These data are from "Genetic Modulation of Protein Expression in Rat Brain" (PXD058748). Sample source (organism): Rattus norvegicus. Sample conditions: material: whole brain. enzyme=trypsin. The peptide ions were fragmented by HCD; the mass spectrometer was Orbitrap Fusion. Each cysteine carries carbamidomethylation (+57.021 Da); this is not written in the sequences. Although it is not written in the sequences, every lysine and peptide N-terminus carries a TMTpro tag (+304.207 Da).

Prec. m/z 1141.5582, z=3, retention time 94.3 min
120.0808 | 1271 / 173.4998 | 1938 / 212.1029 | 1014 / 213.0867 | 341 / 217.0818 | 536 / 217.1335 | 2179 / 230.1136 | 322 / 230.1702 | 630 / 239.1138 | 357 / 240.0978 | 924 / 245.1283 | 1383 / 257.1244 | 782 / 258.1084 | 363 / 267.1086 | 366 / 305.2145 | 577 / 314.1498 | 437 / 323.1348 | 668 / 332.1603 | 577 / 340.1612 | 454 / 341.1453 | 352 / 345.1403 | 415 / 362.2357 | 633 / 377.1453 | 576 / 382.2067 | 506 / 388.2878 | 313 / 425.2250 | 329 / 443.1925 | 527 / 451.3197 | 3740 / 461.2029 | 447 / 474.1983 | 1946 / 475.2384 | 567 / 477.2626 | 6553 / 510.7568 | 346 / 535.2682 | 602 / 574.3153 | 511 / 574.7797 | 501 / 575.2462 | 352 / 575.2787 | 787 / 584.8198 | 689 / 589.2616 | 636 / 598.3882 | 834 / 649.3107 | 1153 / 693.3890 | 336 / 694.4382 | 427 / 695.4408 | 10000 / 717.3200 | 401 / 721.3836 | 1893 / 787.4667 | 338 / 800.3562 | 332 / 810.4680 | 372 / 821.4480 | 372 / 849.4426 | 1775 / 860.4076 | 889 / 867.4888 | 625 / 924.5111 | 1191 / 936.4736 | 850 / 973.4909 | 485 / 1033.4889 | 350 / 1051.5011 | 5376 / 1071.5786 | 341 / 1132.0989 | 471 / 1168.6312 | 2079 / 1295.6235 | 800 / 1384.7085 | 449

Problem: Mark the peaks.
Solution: 451.3197 [y1+]; 598.3882 [y2+]; 695.4408 [y3+]; 810.4680 [y4+]; 867.4888 [y5+]; 924.5111 [y6+]; 1071.5786 [y7+]; 1168.6312 [y8+]; 584.8198 [y8++]; 1384.7085 [y10+]; 362.2357 [b1+]; 477.2626 [b2+]; 574.3153 [b3+]; 721.3836 [b4+]; 849.4426 [b5+]; 936.4736 [b6+]; 1051.5011 [b7+]; 1295.6235 [b9+]; 1033.4889 [b7-H2O+]; 693.3890 [a4+]; 821.4480 [a5+]; 212.1029 [int. QT-H2O]; 213.0867 [int. DP]; 217.0818 [int. SE]; 217.1335 [int. PF-CO]; 230.1136 [int. QT]; 240.0978 [int. EQ-H2O]; 245.1283 [int. PF]; 257.1244 [int. QQ]; 258.1084 [int. EQ]; 314.1498 [int. PFS-H2O]; 332.1603 [int. PFS]; 345.1403 [int. SEQ]; 377.1453 [int. FGGD]; 461.2029 [int. PFSE]; 474.1983 [int. PFGGD]; 575.2462 [int. PFQSD]; 589.2616 [int. PFSEQ]; 717.3200 [int. PFSEQQ]; 120.0808 [F immonium]; 305.2145 [whole tag]

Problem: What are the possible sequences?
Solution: GDPFQSDPFSEQQTAVTDPFGGDPFK
Estimated probability: 99%